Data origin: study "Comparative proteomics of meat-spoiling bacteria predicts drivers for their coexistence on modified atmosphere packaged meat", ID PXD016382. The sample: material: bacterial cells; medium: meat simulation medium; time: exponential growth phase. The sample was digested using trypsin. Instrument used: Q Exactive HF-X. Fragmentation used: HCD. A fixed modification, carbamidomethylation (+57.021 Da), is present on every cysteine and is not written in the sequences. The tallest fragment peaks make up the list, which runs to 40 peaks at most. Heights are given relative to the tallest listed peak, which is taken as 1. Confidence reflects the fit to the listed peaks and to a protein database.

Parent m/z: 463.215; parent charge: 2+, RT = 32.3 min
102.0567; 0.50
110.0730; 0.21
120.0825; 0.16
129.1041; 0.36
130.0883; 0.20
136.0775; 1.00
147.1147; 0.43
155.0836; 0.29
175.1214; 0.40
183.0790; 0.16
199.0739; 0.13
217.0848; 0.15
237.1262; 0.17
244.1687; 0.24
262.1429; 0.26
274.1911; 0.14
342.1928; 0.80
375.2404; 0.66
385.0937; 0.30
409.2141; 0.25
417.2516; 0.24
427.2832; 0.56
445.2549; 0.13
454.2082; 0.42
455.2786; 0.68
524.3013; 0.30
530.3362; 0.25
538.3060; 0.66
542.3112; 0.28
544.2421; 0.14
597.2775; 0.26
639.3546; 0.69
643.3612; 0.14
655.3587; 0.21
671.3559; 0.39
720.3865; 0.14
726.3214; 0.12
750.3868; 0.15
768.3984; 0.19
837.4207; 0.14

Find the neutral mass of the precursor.
In daltons, 924.415, from (m/z − 1.00728) × 2.

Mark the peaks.
m/z 102.0567: imm. E
m/z 147.1147: y(1)
m/z 454.2082: p-H2O(2+)
m/z 129.1041: y(1)-H2O
m/z 597.2775: y(5)
m/z 262.1429: y(2)
m/z 409.2141: y(3)
m/z 130.0883: y(1)-NH3
m/z 120.0825: imm. F
m/z 183.0790: b(2)-NH3
m/z 726.3214: y(6)

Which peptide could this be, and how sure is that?
QAEGMFDK
Chance of being right: 99%

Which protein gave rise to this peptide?
CsbD family protein (CKN69_06385, A0A2R8A3H7, Carnobacterium divergens), residues 29 to 36.